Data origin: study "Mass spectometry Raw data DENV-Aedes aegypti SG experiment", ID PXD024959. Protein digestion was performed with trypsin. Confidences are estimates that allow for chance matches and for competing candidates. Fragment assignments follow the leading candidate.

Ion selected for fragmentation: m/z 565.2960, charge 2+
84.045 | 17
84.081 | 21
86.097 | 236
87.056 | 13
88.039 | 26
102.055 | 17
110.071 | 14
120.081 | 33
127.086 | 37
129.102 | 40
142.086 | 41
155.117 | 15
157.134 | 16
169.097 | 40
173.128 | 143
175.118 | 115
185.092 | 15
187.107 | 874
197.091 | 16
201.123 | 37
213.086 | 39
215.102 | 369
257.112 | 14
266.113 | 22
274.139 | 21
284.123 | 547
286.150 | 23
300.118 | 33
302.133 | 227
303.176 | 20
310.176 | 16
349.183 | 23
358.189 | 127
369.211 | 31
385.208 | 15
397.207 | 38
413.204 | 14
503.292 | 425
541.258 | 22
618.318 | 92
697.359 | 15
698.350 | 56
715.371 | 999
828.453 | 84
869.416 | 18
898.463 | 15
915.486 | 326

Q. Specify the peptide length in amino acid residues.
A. The peptide has 10 residues.

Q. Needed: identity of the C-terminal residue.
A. R, that is, arginine.

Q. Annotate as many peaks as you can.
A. 84.05: immonium Q-NH3, 86.10: immonium L/I, 88.04: a_1, 173.13: int SL-CO, 175.12: y_1, 185.09: int PD-CO, 187.11: a_2, 197.09: b_2-H2O, 201.12: int SL, 213.09: int PD, 215.10: b_2, 274.14: a_3, 284.12: b_3-H2O, 286.15: y_2-NH3, 300.12: int PDS, 302.13: b_3, 303.18: y_2, 349.18: y_6-H2O^2, 358.19: y_6^2, 397.21: b_4-H2O, 413.20: int SLPD, 503.29: y_4, 541.26: int PDSLQ, 618.32: y_5, 697.36: y_6-H2O, 698.35: y_6-NH3, 715.37: y_6, 828.45: y_7, 898.46: y_8-NH3, 915.49: y_8

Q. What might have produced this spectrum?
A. DVSLPDSLQR - confident, 99%

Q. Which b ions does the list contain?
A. b2 and b3.

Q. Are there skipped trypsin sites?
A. None present.